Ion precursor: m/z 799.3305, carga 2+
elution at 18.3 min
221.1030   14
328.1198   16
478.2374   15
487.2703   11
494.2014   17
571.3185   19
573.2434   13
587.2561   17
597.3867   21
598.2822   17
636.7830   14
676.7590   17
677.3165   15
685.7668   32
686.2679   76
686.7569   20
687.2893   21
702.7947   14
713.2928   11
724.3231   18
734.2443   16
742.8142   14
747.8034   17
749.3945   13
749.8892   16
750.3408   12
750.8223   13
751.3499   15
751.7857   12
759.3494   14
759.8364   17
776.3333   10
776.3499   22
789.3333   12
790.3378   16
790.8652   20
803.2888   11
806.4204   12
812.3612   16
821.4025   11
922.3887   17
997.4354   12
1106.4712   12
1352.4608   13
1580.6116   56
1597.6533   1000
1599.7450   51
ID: NLPS(+79.97)GY(+79.97)GYRPASR (65%) or NLPS(+79.97)GYGY(+79.97)RPASR (10%) or NLPS(+79.97)GYGYRPAS(+79.97)R (5%)
The fragments leave the site open.
Observed mass: 1596.646 Da
Matched peaks for the leading candidate:
ion	m/z
y11-H3PO4 2+	636.7830
y11-H2O 2+	676.7590
y11 2+	685.7668
y6	749.3945
parent-H3PO4 2+	750.3408
parent-H2O 2+	790.3378
y7	806.4204
y9	1106.4712
parent	1597.6533

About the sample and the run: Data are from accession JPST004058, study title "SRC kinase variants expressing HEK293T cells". The biological material was derived from Homo sapiens. Experimental condition: strain: HEK293T; material: cell lysate; extract: TiO2 phosphopeptide enrichment. Proteins were digested with trypsin.